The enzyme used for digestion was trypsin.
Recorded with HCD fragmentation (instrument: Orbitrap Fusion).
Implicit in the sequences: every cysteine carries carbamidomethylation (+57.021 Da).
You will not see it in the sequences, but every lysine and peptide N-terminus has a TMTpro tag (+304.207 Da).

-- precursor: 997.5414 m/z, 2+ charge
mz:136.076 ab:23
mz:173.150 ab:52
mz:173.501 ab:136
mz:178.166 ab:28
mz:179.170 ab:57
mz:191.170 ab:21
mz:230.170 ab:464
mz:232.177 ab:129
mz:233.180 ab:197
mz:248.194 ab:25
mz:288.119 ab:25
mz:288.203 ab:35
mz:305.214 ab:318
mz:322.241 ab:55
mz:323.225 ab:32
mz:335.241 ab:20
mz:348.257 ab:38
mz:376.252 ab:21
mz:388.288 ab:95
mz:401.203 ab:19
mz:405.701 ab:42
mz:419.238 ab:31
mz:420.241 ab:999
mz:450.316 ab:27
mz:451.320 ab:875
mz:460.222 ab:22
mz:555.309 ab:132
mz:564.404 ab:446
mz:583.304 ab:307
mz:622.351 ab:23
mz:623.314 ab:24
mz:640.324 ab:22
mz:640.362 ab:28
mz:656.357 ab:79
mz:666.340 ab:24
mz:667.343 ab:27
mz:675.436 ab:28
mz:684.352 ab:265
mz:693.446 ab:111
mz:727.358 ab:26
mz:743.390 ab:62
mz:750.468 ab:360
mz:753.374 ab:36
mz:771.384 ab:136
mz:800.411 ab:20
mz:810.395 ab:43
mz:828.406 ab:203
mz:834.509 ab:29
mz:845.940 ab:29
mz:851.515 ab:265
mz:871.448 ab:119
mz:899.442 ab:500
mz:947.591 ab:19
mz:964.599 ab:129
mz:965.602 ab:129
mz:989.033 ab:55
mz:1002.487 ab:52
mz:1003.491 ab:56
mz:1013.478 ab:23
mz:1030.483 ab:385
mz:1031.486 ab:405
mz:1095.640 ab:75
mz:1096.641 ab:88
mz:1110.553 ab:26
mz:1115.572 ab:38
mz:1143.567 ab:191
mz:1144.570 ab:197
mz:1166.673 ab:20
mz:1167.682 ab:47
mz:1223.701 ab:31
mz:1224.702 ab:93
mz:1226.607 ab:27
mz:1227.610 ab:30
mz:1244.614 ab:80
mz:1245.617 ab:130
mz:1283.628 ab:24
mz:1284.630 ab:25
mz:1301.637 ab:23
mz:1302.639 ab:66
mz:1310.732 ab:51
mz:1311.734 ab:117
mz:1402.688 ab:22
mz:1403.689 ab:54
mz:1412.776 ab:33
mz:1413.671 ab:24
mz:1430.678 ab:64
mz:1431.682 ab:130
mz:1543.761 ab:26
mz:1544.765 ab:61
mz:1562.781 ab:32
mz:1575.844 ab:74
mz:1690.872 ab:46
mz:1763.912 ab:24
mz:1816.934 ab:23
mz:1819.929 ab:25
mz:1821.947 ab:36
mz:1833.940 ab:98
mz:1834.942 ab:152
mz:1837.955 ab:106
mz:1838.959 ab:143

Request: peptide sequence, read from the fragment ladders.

The precursor appears at m/z 997.5414 with charge 2+; its neutral mass is 1993.068 Da.

Series: y; read from: C-terminus; start: water plus a proton (19.018):
y1 451.320: +432.302 = K(+304.21)
y2 564.404: +113.084 = L/I
y3 693.446: +129.042 = E
y4 750.468: +57.022 = G
y5 851.515: +101.047 = T
y6 964.599: +113.084 = L/I
y7 1095.640: +131.041 = M
y8 1166.673: +71.033 = A
y9 1223.701: +57.028 = G
y10 1310.732: +87.031 = S
Difference between MH+ and the last y ion: 683.34 = an open gap

b ions read from the N-terminal end; the starting point is a proton (1.007):
b1 420.241: +419.234 = D with the terminal +304.21
b2 583.304: +163.063 = Y
b3 684.352: +101.048 = T
b4 771.384: +87.032 = S
b5 828.406: +57.022 = G
b6 899.442: +71.036 = A
b7 1030.483: +131.041 = M
b8 1143.567: +113.084 = L/I
b9 1244.614: +101.047 = T
b10 1301.637: +57.023 = G
b11 1430.678: +129.041 = E
b12 1543.761: +113.083 = L/I
How far from the last b ion to MH+ minus water? 432.30 = K(+304.21)

Record: peptide DYTSGAMLTGELK, matched; mass 1993.069 Da, calculated. Caveat: nothing in these steps tells L from I.

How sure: secure
Peak assignments: y1 = 451.32; y2 = 564.40; y3 = 693.45; y4 = 750.47; y5 = 851.52; y6 = 964.60; y7 = 1095.64; y8 = 1166.67; y9 = 1223.70; y10 = 1310.73; b1 = 420.24; b2 = 583.30; b3 = 684.35; b4 = 771.38; b5 = 828.41; b6 = 899.44; b7 = 1030.48; b8 = 1143.57; b9 = 1244.61; b10 = 1301.64; b11 = 1430.68; b12 = 1543.76; y3-H2O = 675.44; b3-H2O = 666.34; b4-H2O = 753.37; b5-H2O = 810.40; b9-H2O = 1226.61; b10-H2O = 1283.63; a2 = 555.31; a3 = 656.36; a4 = 743.39; a5 = 800.41; a6 = 871.45; a7 = 1002.49; a8 = 1115.57; a11 = 1402.69; prec-NH3++ = 989.03; internal TGE = 288.12; internal LTGE = 401.20; Y immonium = 136.08; cleaved tag = 305.21; y6 iso1 = 965.60; a7 iso1 = 1003.49; b7 iso1 = 1031.49; y7 iso1 = 1096.64; b8 iso1 = 1144.57; b9-H2O iso1 = 1227.61; b10-H2O iso1 = 1284.63